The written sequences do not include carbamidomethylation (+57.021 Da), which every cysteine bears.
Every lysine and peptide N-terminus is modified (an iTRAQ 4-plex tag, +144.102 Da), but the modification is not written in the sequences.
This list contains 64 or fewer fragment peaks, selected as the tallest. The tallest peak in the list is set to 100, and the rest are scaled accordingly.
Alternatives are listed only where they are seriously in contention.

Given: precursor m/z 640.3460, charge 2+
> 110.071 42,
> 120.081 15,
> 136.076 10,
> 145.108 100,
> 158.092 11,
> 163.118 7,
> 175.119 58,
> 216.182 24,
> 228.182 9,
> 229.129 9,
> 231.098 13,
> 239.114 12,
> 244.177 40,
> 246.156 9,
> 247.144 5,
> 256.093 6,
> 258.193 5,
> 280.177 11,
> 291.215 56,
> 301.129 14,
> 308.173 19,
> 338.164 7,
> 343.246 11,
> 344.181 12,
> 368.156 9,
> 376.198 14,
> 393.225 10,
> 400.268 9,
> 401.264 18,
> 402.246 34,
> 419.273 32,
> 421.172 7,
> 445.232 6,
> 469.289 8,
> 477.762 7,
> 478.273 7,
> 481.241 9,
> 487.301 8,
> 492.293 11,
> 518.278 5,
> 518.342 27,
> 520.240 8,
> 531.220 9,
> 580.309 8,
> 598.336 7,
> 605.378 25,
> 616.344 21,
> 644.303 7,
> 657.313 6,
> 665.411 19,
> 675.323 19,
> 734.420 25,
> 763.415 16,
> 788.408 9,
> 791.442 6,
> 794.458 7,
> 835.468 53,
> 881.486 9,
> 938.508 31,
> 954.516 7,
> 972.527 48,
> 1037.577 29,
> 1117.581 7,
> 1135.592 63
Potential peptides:
* YHTEIVFAR, high
Modified residues: only the fixed ones; Chemical formula: C57[13C]3H90N15[15N]O15; Calculated mass: 1278.6843 Da; Share of listed intensity explained: 48%; Bonds covered: 8 of 8; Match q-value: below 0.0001; Source protein: Sodium/potassium-transporting ATPase subunit alpha-1 (Atp1a1, Q8VDN2); Location: 684-692
Interpreted peaks: 145.11 [intact tag] | 175.12 [y1] | 835.47 [y7] | 972.53 [y8] | 110.07 [immonium H] | 605.38 [y5] | 734.42 [y6] | 675.32 [b4] | 308.17 [b1] | 120.08 [immonium F] | 376.20 [y3-NH3] | 344.18 [internal TEI] | 158.09 [y1-NH3] | 492.29 [y4] | 280.18 [a1] | 393.23 [y3] | 136.08 [immonium Y] | 481.24 [internal HTEI] | 246.16 [y2] | 229.13 [y2-NH3] | 368.16 [internal HTE] | 788.41 [b5] | 477.76 [y8-H2O^2+] | 338.16 [b4^2+] | 954.52 [y8-H2O] | 445.23 [b2] | 657.31 [b4-H2O]

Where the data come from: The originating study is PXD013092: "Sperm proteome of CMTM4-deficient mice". The sample comes from Mus musculus. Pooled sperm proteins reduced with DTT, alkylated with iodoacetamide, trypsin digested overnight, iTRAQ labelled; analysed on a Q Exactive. Conditions of this sample: material: sperm; itraq mix: Cmtm4 knockout and wild type. The digesting enzyme was trypsin. The instrument was Q Exactive.